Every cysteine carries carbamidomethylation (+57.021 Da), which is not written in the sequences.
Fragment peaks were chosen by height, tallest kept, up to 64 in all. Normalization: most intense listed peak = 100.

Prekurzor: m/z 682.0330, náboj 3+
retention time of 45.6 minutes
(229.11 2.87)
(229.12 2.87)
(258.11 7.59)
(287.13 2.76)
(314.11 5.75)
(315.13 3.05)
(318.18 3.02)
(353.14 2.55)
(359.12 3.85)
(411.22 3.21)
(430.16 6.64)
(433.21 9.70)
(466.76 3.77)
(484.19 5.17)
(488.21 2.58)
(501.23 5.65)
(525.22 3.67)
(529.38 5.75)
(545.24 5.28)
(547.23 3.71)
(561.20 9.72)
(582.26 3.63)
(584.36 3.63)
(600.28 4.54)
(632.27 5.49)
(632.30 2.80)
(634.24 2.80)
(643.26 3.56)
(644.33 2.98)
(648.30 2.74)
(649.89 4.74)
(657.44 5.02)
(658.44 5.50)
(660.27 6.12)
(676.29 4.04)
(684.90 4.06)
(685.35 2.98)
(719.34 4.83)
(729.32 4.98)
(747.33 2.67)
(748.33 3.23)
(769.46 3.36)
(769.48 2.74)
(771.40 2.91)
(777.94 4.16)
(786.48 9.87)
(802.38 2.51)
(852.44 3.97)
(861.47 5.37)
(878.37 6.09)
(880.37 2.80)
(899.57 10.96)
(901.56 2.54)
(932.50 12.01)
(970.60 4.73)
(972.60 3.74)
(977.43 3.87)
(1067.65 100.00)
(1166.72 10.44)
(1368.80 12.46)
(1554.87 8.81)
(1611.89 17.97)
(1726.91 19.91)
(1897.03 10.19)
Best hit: FGLDGGEAMVPALEQIIKR
Estimated confidence: 99%
Modifications: none | Formula: C91H150N24O27S | Calculated monoisotopic mass: 2043.0823 Da | Precursor error: -2.5 ppm | Explained intensity: 65% | Cleavages seen: 13 of 18 | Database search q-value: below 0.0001 | Protein: 2-oxoglutarate dehydrogenase E1 component (sucA, A0A0H3C4B5)
Peak annotations: [(529.38, "y4"), (657.44, "y5"), (786.48, "y6"), (899.57, "y7"), (970.60, "y8"), (1067.65, "y9"), (1166.72, "y10"), (1368.80, "y12"), (684.90, "y12^2"), (1554.87, "y14"), (777.94, "y14^2"), (1611.89, "y15"), (1726.91, "y16"), (1897.03, "y18"), (318.18, "b3"), (433.21, "b4"), (676.29, "b7"), (747.33, "b8"), (878.37, "b9"), (977.43, "b10"), (769.46, "y6-NH3"), (729.32, "b8-H2O"), (648.30, "a7"), (719.34, "a8"), (229.12, "int(LD)"), (258.11, "int(EQ)"), (359.12, "int(DGGE)"), (411.22, "int(PALE)")]

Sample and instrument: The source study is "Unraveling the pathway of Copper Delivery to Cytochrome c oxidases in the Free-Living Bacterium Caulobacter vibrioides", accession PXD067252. Source organism: Caulobacter vibrioides NA1000. Conditions of this sample: strain: NA1000; material: whole cells. Digested with trypsin. Acquisition instrument: timsTOF Pro.